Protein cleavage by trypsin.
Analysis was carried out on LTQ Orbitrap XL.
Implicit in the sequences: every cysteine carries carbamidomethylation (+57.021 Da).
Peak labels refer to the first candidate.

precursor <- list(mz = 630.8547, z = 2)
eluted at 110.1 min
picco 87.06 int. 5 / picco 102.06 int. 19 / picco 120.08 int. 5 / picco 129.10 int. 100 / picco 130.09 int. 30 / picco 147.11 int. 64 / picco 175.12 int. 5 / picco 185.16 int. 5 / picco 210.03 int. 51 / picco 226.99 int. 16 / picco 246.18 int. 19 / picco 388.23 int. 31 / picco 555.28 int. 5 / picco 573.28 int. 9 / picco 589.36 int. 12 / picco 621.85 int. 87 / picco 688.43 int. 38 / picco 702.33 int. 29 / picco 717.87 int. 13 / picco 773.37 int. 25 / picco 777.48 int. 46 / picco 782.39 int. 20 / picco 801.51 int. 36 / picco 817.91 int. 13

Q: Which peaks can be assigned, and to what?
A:
| m/z | ion |
|---|---|
| 147.11 | y1 +K |
| 246.18 | y2 +V |
| 589.36 | y5 +TEL |
| 688.43 | y6 +V |
| 801.51 | y7 +L |
| 573.28 | b5 |
| 129.10 | y1-H2O |
| 130.09 | y1-NH3 |
| 555.28 | b5-H2O |
| 102.06 | a1 |
| 621.85 | p-H2O++ |

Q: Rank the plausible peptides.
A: ESDKLVTELVK, 90%; or ESDKLISELVK, 10%
More than one peptide fits the precursor and some of the fragments.

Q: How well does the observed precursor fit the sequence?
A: Against the calculated m/z of 630.8559, the error is -1.9 ppm.

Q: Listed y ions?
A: y1, y2, y5, y6 and y7.

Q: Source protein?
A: Transcriptional accessory protein (yhgF, Q88R88), residues 478 to 488.